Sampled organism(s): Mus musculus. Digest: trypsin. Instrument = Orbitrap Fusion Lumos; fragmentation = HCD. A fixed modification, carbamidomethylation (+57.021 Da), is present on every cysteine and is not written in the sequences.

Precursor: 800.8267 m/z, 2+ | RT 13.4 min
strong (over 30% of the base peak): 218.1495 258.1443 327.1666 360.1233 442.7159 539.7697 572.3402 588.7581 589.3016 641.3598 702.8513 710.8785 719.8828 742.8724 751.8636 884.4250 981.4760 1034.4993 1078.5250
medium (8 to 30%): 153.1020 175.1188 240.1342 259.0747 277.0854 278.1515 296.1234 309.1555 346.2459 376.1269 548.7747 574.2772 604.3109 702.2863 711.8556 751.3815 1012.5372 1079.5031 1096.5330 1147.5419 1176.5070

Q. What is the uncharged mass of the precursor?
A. The m/z less the proton mass (1.00728), all multiplied by 2, is 1599.639 Da.

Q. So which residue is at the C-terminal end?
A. R, arginine.

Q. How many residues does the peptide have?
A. Its length is 14 residues.

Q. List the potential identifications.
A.
- KES(+79.97)PPT(+79.97)PDQGAASR, probability 0.98

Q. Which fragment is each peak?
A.
y1 175.1188
b2-18 240.1342
b2 258.1443
b3-98 327.1666
int PPT(+79.97) 376.1269
y9-98^2 442.7159
y11-98^2 539.7697
y11^2 588.7581
y6 589.3016
b6-98 702.2863
y9-98 884.4250
y10-98 981.4760
y11-98 1078.5250
y11 1176.5070